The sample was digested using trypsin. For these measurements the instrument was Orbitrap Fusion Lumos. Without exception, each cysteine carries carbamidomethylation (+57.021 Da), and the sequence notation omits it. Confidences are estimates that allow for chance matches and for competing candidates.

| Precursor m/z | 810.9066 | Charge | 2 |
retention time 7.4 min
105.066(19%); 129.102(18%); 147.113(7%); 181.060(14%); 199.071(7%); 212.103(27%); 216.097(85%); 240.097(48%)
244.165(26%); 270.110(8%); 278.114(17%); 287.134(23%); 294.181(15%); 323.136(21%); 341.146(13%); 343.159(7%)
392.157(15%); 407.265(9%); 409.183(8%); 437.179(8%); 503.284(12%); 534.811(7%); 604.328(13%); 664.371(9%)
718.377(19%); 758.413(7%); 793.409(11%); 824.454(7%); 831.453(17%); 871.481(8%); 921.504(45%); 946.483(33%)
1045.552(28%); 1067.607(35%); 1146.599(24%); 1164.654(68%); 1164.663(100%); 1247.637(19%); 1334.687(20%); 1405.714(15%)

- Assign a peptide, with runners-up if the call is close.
  SQASTTVDINTQVEK
Confidence in the match: 0.99
Runners-up: nothing close

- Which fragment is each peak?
  216.097 b_2, 946.483 y_8, 1045.552 y_9, 1146.599 y_10, 287.134 b_3, 1334.687 y_12, 1247.637 y_11, 718.377 y_6, 129.102 y_1-H2O, 831.453 y_7, 1405.714 y_13, 604.328 y_5, 503.284 y_4, 270.110 b_3-NH3, 147.113 y_1, 343.159 int(DIN), 199.071 b_2-NH3